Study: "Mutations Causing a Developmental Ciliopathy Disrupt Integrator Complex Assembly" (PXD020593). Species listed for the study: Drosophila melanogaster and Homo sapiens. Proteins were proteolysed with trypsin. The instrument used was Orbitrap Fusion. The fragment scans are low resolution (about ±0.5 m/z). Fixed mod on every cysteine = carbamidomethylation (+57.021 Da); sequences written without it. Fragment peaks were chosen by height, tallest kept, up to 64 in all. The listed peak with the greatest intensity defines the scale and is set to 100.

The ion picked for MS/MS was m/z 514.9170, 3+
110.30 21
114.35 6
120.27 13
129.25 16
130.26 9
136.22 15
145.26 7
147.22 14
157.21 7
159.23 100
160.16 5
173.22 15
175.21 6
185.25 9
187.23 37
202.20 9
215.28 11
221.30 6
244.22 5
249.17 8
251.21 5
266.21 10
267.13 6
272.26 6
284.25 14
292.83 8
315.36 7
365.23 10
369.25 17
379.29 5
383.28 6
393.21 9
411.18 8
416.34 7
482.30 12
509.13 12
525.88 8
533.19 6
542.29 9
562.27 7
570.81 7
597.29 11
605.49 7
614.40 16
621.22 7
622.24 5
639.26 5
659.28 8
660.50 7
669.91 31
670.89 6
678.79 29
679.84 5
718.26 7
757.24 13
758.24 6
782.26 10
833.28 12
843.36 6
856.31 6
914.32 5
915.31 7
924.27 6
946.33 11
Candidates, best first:
#1 SVESGHLDGVFMHK (99%)
PTMs: none; Formula: C67H103N19O21S; Calculated mass: 1541.7297 Da; Error: -0.3 ppm; Cleavages seen: 8 of 13; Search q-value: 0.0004; Observed mass: 1541.729 Da; Residues the ladder does not order: S1-V2, D8-M12
Annotation:
m/z 159.23: a(2)
m/z 187.23: b(2)
m/z 669.91: y(12)-H2O 2+
m/z 678.79: y(12) 2+
m/z 110.30: imm. H
m/z 614.40: y(11) 2+
m/z 129.25: y(1)-H2O
m/z 147.22: y(1)
m/z 284.25: y(2)
m/z 120.27: imm. F
m/z 833.28: y(7)
m/z 482.30: b(10)-H2O 2+
m/z 509.13: precursor-H2O 3+
m/z 597.29: b(6)
m/z 266.21: y(2)-H2O
m/z 542.29: y(9) 2+
m/z 570.81: y(10) 2+